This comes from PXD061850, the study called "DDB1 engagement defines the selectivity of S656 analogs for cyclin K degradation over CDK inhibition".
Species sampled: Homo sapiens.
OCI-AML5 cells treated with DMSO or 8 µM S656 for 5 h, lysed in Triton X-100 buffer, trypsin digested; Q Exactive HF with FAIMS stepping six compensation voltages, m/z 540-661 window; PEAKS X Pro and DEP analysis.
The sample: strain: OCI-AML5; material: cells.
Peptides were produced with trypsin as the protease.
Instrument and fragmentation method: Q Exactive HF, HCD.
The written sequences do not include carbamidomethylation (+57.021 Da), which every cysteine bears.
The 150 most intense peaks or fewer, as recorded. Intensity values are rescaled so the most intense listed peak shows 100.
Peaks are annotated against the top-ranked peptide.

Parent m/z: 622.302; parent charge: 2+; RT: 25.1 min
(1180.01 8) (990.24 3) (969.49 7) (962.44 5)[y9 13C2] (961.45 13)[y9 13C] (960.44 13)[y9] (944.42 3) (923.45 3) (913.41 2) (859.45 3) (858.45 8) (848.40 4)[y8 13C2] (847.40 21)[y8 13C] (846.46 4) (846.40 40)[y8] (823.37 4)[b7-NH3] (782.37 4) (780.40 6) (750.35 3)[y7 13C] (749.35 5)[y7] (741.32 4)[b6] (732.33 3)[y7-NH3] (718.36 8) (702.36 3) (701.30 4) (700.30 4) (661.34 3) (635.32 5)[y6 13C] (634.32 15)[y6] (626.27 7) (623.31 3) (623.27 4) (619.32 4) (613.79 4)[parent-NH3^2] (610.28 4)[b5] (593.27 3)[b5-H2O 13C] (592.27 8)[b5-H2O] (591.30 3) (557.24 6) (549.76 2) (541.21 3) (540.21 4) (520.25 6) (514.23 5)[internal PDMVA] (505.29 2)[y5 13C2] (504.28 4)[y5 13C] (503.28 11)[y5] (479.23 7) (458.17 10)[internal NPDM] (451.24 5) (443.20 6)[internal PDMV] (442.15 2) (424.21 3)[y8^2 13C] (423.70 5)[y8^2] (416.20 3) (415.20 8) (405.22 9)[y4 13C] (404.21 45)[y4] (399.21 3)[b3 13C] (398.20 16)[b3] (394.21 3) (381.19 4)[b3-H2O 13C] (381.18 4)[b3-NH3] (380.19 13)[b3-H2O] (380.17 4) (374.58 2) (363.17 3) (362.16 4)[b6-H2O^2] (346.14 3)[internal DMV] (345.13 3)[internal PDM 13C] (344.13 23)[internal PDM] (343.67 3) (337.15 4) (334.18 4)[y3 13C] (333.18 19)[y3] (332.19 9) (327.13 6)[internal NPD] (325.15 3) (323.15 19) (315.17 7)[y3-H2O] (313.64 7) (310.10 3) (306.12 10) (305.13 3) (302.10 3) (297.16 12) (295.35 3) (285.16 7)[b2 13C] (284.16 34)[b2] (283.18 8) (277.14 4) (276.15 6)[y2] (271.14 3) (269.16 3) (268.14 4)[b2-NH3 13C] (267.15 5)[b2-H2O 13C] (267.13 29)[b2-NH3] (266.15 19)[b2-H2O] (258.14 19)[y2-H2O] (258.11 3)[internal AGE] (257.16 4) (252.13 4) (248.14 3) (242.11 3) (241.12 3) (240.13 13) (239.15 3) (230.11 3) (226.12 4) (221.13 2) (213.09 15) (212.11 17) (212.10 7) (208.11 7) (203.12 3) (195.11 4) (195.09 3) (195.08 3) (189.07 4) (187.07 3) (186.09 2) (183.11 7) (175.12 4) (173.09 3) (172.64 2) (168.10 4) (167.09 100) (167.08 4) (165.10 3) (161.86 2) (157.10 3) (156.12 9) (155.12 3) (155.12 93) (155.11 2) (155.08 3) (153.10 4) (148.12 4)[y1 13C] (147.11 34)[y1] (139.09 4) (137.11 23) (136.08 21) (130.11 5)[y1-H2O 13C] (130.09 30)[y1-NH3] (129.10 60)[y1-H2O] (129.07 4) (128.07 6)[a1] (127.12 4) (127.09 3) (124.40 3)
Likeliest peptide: [+26.0157]-EKNPDMVAGEK
Confidence: 0.85
Matched intensity: 48%
Bonds covered: 9 of 10
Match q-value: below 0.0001
Species: Homo sapiens
Observed mass: 1242.589 Da
Order taken from the database: E1-K2